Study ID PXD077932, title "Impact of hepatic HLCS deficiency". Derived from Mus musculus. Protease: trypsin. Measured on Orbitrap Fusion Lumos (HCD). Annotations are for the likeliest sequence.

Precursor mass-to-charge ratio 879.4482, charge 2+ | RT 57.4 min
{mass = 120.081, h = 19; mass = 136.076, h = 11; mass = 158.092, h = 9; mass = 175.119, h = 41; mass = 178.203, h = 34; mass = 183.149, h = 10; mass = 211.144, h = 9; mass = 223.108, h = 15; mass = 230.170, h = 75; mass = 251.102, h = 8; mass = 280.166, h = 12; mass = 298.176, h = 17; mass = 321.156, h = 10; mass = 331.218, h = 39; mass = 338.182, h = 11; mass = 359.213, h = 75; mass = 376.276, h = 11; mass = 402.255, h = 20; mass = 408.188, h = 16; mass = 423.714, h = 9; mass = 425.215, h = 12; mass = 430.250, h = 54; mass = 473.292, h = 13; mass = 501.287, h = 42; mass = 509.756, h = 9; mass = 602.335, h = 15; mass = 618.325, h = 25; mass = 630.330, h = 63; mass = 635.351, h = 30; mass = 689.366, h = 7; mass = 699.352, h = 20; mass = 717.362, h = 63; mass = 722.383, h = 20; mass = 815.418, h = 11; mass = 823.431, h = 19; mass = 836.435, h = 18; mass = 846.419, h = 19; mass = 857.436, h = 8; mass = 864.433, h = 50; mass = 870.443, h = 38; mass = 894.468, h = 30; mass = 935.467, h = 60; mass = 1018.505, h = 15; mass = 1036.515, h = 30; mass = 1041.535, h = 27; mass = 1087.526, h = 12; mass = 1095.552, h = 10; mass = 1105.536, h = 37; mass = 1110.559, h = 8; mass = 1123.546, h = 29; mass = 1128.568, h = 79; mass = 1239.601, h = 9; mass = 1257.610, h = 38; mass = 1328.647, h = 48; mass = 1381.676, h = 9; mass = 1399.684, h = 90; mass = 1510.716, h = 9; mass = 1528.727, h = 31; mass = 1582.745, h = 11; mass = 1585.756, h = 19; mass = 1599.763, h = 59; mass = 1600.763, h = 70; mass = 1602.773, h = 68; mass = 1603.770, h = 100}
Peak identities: 120.081 imm(F), 136.076 imm(Y), 158.092 y1-NH3+, 175.119 y1+, 183.149 int PL-CO, 211.144 int PL, 223.108 int SY-CO, 230.170 tag ion, 251.102 int SY, 280.166 int SPL-H2O, 298.176 int SPL, 321.156 y2-NH3+, 331.218 a1+, 338.182 y2+, 359.213 b1+, 402.255 a2+, 408.188 y3-NH3+, 425.215 y3+, 430.250 b2+, 473.292 a3+, 501.287 b3+, 602.335 a4+, 618.325 y5-NH3+, 630.330 b4+, 635.351 y5+, 689.366 a5+, 699.352 b5-H2O+, 717.362 b5+, 722.383 y6+, 823.431 y7+, 836.435 a6+, 846.419 b6-H2O+, 864.433 b6+, 870.443 precursor-H2O++, 894.468 y8+, 935.467 b7+, 1018.505 b8-H2O+, 1036.515 b8+, 1041.535 y9+, 1095.552 a9+, 1105.536 b9-H2O+, 1110.559 y10-H2O+, 1123.546 b9+, 1128.568 y10+, 1239.601 y11-H2O+, 1257.610 y11+, 1328.647 y12+, 1381.676 y13-H2O+, 1399.684 y13+
Possible identities: {"[+229.1629]-EAAESFATSPLSYR": "high"}
Mods: a TMT 6/10/11-plex tag on the N-terminus
Elemental formula: C75[13C]4H121N18[15N]O26
Calculated monoisotopic mass: 1756.8835 Da
Precursor mass error: -0.9 ppm
Intensity explained: 76%
Bonds covered: 12 of 13
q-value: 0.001
Protein match: Pyruvate kinase PKLR (Pklr, P53657)
Precursor neutral mass: 1756.882 Da
Stretches of unproven order: P10-L11